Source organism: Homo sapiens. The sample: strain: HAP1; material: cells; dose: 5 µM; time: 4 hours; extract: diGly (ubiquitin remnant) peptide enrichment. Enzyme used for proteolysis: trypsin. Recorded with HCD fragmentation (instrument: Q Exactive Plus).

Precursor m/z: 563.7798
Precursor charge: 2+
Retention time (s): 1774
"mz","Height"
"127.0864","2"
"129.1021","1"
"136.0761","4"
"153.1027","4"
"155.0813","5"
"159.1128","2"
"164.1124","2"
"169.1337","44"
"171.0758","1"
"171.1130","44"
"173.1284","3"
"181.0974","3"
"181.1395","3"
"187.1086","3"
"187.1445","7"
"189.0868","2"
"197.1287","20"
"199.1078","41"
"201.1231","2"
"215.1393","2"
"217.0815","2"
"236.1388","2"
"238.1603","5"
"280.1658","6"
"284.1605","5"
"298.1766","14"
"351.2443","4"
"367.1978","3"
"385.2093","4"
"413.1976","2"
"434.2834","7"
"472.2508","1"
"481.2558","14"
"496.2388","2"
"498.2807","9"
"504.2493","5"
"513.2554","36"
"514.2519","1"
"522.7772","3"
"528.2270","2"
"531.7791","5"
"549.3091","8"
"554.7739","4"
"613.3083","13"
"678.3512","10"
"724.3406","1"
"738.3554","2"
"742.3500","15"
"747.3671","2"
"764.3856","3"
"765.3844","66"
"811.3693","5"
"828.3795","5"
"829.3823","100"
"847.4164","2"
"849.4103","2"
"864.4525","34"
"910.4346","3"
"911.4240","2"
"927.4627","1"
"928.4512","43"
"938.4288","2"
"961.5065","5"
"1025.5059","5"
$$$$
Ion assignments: y1 181.14; y2 238.16; y3 351.24; y4 498.28; y5 613.31; y6 742.35; y7 829.38; y8 928.45; y9 1025.51; y9²⁺ 513.26; b2 199.11; b3 298.18; b4 385.21; b5 514.25; y1-NH3 164.11; y4-CH4SO 434.28; y4-NH3 481.26; y5-CH4SO 549.31; y6-CH4SO 678.35; y6-H2O 724.34; y7-CH4SO 765.38; y7-H2O 811.37; y8-CH4SO 864.45; y8-H2O 910.43; y8-NH3 911.42; y9-CH4SO 961.51; y9-H2O²⁺ 504.25; b2-H2O 181.10; b3-H2O 280.17; b4-H2O 367.20; b5-H2O 496.24; a2 171.11; precursor-CH4SO²⁺ 531.78; precursor-H2O²⁺ 554.77; internal-VS-CO 159.11; internal-PV-CO 169.13; internal-VS 187.11; internal-SE-CO 189.09; internal-PV 197.13; internal-SE 217.08; internal-PVS 284.16; internal-PVSED 528.23
Top candidate: TPVSEDM[Oxidation]LGR[Label:13C(6)] 99%
Modified residues: oxidation on M7 and a heavy SILAC label on R10; Formula: C39[13C]6H77N13O18S; Calculated monoisotopic mass: 1125.5432 Da; Error: +1.7 ppm; Matched intensity: 91%; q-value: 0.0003; Order not fixed by the main ion series: none